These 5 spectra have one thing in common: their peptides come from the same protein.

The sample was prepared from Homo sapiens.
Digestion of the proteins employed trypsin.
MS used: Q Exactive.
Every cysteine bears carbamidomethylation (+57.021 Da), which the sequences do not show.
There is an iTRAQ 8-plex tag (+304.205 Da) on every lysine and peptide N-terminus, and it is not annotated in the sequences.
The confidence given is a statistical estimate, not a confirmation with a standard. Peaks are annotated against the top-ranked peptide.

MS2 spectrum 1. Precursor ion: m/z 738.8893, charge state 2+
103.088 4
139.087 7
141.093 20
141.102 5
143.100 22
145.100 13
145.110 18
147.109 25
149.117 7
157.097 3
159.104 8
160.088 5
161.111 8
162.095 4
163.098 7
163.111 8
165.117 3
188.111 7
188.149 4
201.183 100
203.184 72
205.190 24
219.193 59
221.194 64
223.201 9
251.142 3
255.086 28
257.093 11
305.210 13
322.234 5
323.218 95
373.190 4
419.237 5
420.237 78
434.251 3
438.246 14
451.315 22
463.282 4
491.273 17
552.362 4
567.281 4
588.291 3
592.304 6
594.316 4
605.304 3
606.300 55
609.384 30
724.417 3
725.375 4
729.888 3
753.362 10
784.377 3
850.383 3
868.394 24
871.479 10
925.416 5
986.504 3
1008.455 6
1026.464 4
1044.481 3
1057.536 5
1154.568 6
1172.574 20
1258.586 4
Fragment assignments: 451.315 = y1; 552.362 = y2; 609.384 = y3; 724.417 = y4; 871.479 = y5; 986.504 = y6; 1057.536 = y7; 420.237 = b1; 491.273 = b2; 606.300 = b3; 753.362 = b4; 868.394 = b5; 925.416 = b6; 1026.464 = b7; 588.291 = b3-H2O; 850.383 = b5-H2O; 1008.455 = b7-H2O; 463.282 = a2; 725.375 = a4; 729.888 = parent-H2O++; 305.210 = intact tag
Possible sequences:
1. DADFN(deam)GTK	0.99

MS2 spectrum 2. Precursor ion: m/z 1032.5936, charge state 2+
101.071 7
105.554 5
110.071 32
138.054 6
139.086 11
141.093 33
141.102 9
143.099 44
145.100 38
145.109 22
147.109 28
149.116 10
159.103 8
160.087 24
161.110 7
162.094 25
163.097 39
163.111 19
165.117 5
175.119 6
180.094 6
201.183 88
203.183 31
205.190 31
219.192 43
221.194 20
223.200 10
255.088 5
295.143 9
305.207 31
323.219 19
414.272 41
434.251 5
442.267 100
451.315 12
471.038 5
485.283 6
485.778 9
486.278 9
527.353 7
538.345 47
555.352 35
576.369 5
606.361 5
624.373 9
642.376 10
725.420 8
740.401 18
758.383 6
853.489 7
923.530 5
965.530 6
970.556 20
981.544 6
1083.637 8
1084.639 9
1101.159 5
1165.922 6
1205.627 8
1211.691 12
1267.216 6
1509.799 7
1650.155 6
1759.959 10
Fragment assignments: 451.315 = y1; 538.345 = y2; 740.401 = y4; 853.489 = y5; 981.544 = y6; 442.267 = b1; 555.352 = b2; 642.376 = b3; 970.556 = b6; 485.778 = b6++; 1083.637 = b7; 1211.691 = b8; 606.361 = b8++; 624.373 = b3-H2O; 725.420 = b4-H2O; 1509.799 = b11-NH3; 414.272 = a1; 527.353 = a2; 101.071 = Q immonium; 110.071 = H immonium; 486.278 = b6++ isotope; 1084.639 = b7 isotope
Possible sequences:
1. HISTLNIQLSDSK	0.99

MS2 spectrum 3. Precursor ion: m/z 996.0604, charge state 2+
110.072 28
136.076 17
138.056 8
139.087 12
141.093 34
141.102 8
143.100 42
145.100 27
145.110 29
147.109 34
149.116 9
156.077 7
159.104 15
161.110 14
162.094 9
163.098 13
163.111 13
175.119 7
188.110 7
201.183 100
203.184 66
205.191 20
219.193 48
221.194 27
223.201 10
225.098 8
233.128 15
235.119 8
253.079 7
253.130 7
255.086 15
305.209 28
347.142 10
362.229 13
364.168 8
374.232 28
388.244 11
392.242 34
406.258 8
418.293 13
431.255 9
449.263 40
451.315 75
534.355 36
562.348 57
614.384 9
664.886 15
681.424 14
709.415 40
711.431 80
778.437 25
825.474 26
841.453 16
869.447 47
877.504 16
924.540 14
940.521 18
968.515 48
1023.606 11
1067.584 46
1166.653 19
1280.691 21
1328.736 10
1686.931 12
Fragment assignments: 451.315 = y1; 614.384 = y2; 711.431 = y3; 825.474 = y4; 924.540 = y5; 1023.606 = y6; 392.242 = b1; 449.263 = b2; 562.348 = b3; 709.415 = b4; 869.447 = b5; 968.515 = b6; 1067.584 = b7; 1166.653 = b8; 1280.691 = b9; 431.255 = b2-H2O; 534.355 = a3; 681.424 = a4; 841.453 = a5; 940.521 = a6; 136.076 = Y immonium; 305.209 = intact tag
Possible sequences:
1. SGLFCVVVNPYK	0.99

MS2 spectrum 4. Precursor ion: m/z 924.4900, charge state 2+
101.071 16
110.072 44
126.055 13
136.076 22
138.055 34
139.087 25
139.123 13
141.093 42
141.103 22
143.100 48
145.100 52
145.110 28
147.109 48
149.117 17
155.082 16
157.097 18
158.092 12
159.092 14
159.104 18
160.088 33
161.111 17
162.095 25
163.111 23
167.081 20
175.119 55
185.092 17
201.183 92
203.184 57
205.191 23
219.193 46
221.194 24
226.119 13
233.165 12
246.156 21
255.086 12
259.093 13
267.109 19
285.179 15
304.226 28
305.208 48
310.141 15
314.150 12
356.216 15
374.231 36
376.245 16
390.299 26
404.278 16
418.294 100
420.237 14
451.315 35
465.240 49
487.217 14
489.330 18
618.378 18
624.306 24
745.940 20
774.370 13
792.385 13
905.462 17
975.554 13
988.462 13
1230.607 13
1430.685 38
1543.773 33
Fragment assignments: 175.119 = y1; 246.156 = y2; 988.462 = y8; 1230.607 = y10; 1430.685 = y12; 418.294 = b1; 489.330 = b2; 618.378 = b3; 158.092 = y1-NH3; 390.299 = a1; 101.071 = Q immonium
Possible sequences:
1. IAQ(deam)LEEQVEQEAR	0.98

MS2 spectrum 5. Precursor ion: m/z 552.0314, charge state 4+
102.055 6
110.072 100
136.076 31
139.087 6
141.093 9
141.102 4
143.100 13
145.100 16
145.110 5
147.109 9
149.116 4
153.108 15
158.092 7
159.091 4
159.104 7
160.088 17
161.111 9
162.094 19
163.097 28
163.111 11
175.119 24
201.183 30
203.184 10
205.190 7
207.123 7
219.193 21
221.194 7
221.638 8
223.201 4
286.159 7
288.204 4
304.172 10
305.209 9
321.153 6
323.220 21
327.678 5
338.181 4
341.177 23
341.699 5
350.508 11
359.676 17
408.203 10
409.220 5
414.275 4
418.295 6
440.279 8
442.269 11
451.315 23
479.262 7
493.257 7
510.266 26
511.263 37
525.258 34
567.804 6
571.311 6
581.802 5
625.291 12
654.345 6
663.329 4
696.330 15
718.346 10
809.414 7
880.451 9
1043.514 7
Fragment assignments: 175.119 = y1; 338.181 = y2; 409.220 = y3; 510.266 = y4; 625.291 = y5; 696.330 = y6; 809.414 = y7; 880.451 = y8; 1043.514 = y9; 442.269 = b1; 221.638 = b1++; 571.311 = b2; 286.159 = b2++; 718.346 = b3; 359.676 = b3++; 408.203 = b4++; 525.258 = b6++; 350.508 = b6+++; 581.802 = b7++; 663.329 = b8++; 158.092 = y1-NH3; 321.153 = y2-NH3; 654.345 = b3-CH4SO; 414.275 = a1; 511.263 = int. PHIY; 102.055 = E immonium; 110.072 = H immonium; 136.076 = Y immonium; 305.209 = intact tag
Possible sequences:
1. HEM(ox)PPHIYAIADTAYR	0.99

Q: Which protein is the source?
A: Myosin-11 (MYH11, P35749).